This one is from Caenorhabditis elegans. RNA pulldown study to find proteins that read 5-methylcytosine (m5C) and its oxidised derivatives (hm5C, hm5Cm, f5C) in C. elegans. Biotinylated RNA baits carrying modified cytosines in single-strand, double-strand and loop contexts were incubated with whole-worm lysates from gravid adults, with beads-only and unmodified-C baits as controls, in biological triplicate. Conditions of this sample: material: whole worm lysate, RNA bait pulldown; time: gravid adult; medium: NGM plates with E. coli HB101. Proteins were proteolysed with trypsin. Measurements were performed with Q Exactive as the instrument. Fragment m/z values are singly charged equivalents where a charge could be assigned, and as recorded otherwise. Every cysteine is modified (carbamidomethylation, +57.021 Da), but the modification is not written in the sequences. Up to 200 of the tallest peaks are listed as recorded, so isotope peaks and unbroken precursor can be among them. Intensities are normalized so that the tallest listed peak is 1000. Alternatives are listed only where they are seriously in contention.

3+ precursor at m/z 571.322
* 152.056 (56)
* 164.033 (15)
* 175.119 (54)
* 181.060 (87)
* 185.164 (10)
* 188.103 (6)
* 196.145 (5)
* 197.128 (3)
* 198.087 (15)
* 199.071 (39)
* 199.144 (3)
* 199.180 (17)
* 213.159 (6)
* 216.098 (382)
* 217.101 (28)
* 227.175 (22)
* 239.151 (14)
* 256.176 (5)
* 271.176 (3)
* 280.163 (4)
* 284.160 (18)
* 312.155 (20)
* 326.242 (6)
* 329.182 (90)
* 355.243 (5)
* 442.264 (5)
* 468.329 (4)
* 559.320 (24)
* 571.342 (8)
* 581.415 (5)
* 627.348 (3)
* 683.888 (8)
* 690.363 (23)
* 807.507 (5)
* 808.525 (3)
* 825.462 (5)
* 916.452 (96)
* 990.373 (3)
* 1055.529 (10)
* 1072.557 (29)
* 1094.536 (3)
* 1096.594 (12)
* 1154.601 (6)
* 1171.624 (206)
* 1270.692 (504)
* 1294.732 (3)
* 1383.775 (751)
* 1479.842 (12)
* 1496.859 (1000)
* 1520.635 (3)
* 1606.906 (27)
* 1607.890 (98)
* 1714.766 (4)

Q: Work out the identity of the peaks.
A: 175.119 (y1 +R); 559.320 (y5); 280.163 (y5 2+); 690.363 (y6 +M); 916.452 (y8 +PE); 1072.557 (y9 +R); 1171.624 (y10 +V); 1270.692 (y11 +V); 1383.775 (y12 +L); 1496.859 (y13 +L); 216.098 (b2 +SQ); 329.182 (b3 +L); 442.264 (b4 +L); 271.176 (y2-NH3); 1055.529 (y9-NH3); 1154.601 (y10-NH3); 1479.842 (y13-NH3); 1606.906 (y14-H2O); 1607.890 (y14-NH3); 198.087 (b2-H2O); 199.071 (b2-NH3); 312.155 (b3-NH3); 188.103 (a2); 185.164 (int(LV-CO)); 199.144 (int(VV)); 199.180 (int(LL-CO)); 213.159 (int(LV)); 227.175 (int(LL)); 256.176 (int(VR)); 326.242 (int(LLV)); 355.243 (int(VVR)); 468.329 (int(LVVR)); 217.101 (b2 isotope)

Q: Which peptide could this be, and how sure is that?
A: SQLLVVRPEMPSSLR
Conf.: firm

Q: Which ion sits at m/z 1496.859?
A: m/z 1496.859 is y13: the last 13 residues (LLVVRPEMPSSLR), charge 1+.

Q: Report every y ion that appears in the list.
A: y1, y5, y6, y8, y9, y10, y11, y12 and y13.